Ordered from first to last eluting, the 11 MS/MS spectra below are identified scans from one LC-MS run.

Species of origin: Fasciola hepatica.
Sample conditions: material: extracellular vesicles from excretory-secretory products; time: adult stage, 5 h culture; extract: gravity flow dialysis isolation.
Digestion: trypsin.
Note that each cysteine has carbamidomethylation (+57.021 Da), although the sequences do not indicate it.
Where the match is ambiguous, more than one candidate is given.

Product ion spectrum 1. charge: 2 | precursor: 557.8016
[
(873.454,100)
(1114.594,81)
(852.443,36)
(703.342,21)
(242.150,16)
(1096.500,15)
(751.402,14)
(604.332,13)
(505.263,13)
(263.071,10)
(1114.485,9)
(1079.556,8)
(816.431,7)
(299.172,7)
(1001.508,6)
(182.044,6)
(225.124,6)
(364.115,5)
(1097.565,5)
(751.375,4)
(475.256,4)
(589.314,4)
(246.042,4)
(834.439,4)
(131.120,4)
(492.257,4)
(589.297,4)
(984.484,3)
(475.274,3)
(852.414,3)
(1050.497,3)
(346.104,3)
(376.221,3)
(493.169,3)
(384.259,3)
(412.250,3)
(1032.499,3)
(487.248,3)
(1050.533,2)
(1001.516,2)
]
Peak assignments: 225.12: b2-NH3; 242.15: b2; 299.17: b3; 384.26: a4; 412.25: b4; 475.26: y4; 492.26: y9-H2O++; 589.30: y5; 703.34: y6; 816.43: y7; 873.45: y8; 984.48: y9-NH3; 1001.52: y9; 1114.59: precursor
Plausible peptides:
1. LQGLNNSNVR - 0.99
Modifications: none | Chemical formula: C45H79N17O16 | Precursor error: -0.4 ppm | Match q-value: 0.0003 | Protein: Globin-3 (D915_003344, A0A2H1CJ88) | Protein positions: 51-60

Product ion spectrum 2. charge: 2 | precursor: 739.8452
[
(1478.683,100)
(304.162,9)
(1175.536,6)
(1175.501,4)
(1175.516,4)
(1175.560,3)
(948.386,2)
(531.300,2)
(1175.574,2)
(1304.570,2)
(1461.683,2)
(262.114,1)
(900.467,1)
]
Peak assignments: 262.11: b2; 304.16: y2; 531.30: b4; 900.47: b8; 948.39: y8; 1175.54: b10; 1304.57: b11; 1478.68: precursor
Plausible peptides:
1. FNIRPSANCDER - 0.90
Modifications: only the fixed ones | Chemical formula: C60H95N21O21S | Precursor error: +1.8 ppm | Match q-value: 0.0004 | Protein: CUB domain-containing protein (D915_000689, A0A4E0RXX7) | Protein positions: 71-82

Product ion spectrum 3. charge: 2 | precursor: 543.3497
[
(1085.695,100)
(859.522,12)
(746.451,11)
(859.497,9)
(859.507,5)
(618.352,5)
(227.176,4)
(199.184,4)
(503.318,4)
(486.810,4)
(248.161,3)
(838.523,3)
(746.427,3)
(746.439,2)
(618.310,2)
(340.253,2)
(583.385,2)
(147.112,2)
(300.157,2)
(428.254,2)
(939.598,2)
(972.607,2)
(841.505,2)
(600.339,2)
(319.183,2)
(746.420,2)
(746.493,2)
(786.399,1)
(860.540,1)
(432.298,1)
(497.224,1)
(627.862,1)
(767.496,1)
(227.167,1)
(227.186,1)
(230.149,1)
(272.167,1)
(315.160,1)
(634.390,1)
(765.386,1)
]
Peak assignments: 147.11: y1; 199.18: a2; 227.18: b2; 230.15: y2-H2O; 248.16: y2; 300.16: internal DAL; 340.25: b3; 486.81: y9++; 503.32: y5; 583.39: b5; 600.34: y6-H2O; 618.35: y6; 746.44: y7; 767.50: b7; 841.51: y8-H2O; 859.52: y8; 939.60: b9; 972.61: y9; 1085.70: precursor
Plausible peptides:
1. LLIKDALATK - 0.99
Modifications: none | Chemical formula: C50H92N12O14 | Precursor error: -0.7 ppm | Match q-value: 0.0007 | Protein: Phosphotransferase (D915_000577, A0A4E0RNQ8) | Protein positions: 375-384

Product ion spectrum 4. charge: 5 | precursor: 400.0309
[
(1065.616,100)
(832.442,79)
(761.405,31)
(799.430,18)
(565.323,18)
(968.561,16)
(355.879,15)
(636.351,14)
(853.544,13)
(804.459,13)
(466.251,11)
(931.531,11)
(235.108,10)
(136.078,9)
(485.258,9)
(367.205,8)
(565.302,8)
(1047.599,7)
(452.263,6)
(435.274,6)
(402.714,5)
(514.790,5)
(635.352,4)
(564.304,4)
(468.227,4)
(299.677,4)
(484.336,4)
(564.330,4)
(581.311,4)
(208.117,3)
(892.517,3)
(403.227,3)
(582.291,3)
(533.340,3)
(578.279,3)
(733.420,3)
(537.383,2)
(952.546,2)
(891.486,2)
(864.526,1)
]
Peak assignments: 136.08: immonium Y; 235.11: internal YA; 299.68: b5++; 355.88: y9+++; 466.25: b8++; 468.23: b4-NH3; 485.26: b4; 514.79: b9++; 581.31: b5-NH3; 761.41: b6; 832.44: b7; 853.54: y7; 968.56: y8; 1047.60: y9-H2O; 1065.62: y9
Plausible peptides:
1. RRGDLYAVPDNVRPVLR - 0.90
Modifications: none | Chemical formula: C87H146N30O24 | Precursor error: +2.7 ppm | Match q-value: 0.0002 | Protein: Myoferlin (D915_000973, A0A4E0RXP6) | Protein positions: 775-791

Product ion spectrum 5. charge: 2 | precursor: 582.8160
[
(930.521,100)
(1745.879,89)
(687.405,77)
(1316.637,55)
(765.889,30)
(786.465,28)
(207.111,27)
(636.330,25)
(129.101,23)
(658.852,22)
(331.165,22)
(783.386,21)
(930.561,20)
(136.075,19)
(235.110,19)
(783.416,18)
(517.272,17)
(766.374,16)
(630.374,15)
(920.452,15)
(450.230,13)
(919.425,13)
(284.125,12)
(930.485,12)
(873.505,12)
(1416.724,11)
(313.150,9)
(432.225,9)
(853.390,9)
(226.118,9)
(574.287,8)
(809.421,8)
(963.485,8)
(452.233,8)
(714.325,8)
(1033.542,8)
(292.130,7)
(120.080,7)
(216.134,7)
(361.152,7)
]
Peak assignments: 129.10: y1-H2O; 136.08: immonium Y; 207.11: a2; 235.11: b2; 292.13: b3; 361.15: b4-H2O; 630.37: y6; 687.41: y7; 786.47: y8; 873.51: y9; 930.52: y10
Plausible peptides:
1. AYGSVGIGAIEK - 0.90
Modifications: none | Chemical formula: C52H85N13O17 | Precursor error: -1.0 ppm | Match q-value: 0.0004 | Protein: Vacuolar protein-sorting-associated protein 36 (D915_005501, A0A4E0R5E0) | Protein positions: 263-274

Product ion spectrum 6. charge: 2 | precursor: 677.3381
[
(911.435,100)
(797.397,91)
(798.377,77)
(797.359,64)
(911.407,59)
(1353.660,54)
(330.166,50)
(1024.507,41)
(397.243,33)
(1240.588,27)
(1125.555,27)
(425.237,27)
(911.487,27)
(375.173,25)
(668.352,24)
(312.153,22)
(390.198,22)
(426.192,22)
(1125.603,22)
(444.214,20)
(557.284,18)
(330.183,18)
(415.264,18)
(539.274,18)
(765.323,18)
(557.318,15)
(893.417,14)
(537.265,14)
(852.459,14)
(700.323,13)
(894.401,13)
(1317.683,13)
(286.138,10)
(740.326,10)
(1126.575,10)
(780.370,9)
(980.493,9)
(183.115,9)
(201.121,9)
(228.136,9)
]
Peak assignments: 201.12: a2; 312.15: b3-H2O; 330.17: b3; 390.20: y3; 425.24: b4-H2O; 537.27: y4; 539.27: b5-H2O; 557.28: b5; 700.32: y5; 780.37: y6-NH3; 797.40: y6; 893.42: y7-H2O; 894.40: y7-NH3; 911.44: y7; 1024.51: y8; 1125.56: y9; 1240.59: y10; 1353.66: precursor
Plausible peptides:
1. IDTINPYFNEK - 0.99
Modifications: none | Chemical formula: C62H92N14O20 | Precursor error: +0.3 ppm | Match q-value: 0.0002 | Protein: Synaptotagmin-2 (D915_002984, A0A2H1CLA5) | Protein positions: 288-298

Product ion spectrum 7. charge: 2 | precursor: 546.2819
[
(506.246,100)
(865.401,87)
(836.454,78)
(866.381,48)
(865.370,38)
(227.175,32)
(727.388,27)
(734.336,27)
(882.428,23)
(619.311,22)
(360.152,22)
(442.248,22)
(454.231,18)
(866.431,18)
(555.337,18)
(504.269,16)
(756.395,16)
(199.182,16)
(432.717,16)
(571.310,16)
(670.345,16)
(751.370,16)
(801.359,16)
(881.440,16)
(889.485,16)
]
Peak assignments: 199.18: a2; 227.18: b2; 506.25: y4; 734.34: y6; 865.40: y7
Plausible peptides:
1. LLMDIPM[Oxidation]SR - 0.90
Modifications: oxidation on M7 | Chemical formula: C46H82N12O14S2 | Precursor error: -2.1 ppm | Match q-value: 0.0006 | Protein: Ectonucleoside triphosphate diphosphohydrolase (D915_002915, A0A4E0S2S8) | Protein positions: 101-109

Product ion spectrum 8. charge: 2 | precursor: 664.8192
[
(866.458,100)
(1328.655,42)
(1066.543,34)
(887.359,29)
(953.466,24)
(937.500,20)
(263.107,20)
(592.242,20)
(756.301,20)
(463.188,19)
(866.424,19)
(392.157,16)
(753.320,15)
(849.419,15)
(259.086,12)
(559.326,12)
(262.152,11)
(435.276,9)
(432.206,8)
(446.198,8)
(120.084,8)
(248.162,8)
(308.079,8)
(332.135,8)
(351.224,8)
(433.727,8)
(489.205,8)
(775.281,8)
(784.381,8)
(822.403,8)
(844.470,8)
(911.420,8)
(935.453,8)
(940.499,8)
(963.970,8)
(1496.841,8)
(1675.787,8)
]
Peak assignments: 120.08: immonium F; 263.11: b2; 435.28: y3; 463.19: b4; 866.46: y7; 937.50: y8; 1066.54: y9
Plausible peptides:
1. FDEAPNYGFLR - 0.90
Modifications: none | Chemical formula: C62H85N15O18 | Precursor error: +3.1 ppm | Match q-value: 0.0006

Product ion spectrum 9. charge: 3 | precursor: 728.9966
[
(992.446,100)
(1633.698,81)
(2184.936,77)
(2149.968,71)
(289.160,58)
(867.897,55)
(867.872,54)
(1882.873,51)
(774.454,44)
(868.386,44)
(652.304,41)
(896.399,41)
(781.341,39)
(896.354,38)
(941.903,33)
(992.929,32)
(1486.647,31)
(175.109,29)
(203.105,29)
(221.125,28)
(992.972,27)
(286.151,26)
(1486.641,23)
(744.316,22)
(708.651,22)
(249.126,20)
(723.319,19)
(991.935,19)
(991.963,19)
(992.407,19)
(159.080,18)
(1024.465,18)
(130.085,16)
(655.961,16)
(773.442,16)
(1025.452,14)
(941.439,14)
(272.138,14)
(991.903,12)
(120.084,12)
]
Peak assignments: 175.11: a2; 203.11: b2; 272.14: y2-NH3; 289.16: y2; 652.30: y5; 723.32: precursor-NH3+++; 781.34: y6; 867.87: y14++; 896.35: y7; 991.94: y16++; 1024.47: y8; 1486.65: y12; 1633.70: y13
Plausible peptides:
1. TTTFTFGEEFKDETFDNR - 0.90
Modifications: none | Chemical formula: C97H137N23O35 | Precursor error: +1.5 ppm | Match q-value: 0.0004 | Protein: Fatty acid-binding protein type 2 (Q7M4G1) | Protein positions: 61-78

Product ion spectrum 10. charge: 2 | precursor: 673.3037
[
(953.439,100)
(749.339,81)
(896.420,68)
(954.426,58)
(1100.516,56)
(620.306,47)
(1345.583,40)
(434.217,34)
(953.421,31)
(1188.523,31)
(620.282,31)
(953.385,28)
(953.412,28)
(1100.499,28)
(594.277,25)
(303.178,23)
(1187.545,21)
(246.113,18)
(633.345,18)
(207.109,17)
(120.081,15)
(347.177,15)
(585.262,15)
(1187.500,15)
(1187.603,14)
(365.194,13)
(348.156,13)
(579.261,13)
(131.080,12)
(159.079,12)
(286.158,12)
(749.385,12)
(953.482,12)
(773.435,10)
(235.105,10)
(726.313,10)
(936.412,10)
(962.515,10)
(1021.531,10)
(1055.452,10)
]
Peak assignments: 120.08: immonium F; 131.08: a2; 159.08: b2; 246.11: b3; 286.16: y2-NH3; 303.18: y2; 434.22: y3; 579.26: b6-H2O; 585.26: y9-H2O++; 594.28: y9++; 620.31: y4; 726.31: b7; 749.34: y5; 896.42: y6; 936.41: y7-NH3; 953.42: y7; 1100.50: y8; 1187.55: y9
Plausible peptides:
1. SASFGFEWMQR - 0.99
Modifications: none | Chemical formula: C61H84N16O17S | Precursor error: +0.6 ppm | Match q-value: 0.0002

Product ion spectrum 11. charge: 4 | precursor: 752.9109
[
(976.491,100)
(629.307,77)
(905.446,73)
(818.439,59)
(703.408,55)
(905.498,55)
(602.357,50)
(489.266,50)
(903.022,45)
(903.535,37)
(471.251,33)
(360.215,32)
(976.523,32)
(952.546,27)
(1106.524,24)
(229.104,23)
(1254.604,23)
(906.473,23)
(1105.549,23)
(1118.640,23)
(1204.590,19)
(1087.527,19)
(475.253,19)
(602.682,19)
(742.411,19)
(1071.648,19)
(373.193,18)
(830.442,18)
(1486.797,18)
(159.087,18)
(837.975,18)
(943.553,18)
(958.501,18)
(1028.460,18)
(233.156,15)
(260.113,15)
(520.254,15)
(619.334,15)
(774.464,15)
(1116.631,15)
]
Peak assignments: 260.11: b2; 373.19: b3; 471.25: y4-H2O; 489.27: y4; 520.25: b4; 602.36: y5; 619.33: b5; 703.41: y6; 818.44: y7; 903.02: b16++; 905.45: y8; 943.55: b8-H2O; 952.55: b17++; 958.50: y9-H2O; 976.49: y9; 1087.53: y10-H2O; 1105.55: y10; 1204.59: y11
Plausible peptides:
1. MQIFVKTLTGKTITLEVEASDTIENVK - 0.90
Modifications: none | Chemical formula: C133H226N32O44S | Precursor error: -0.2 ppm | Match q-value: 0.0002 | Protein: Polyubiquitin-B (D915_009444, A0A2H1BXU1)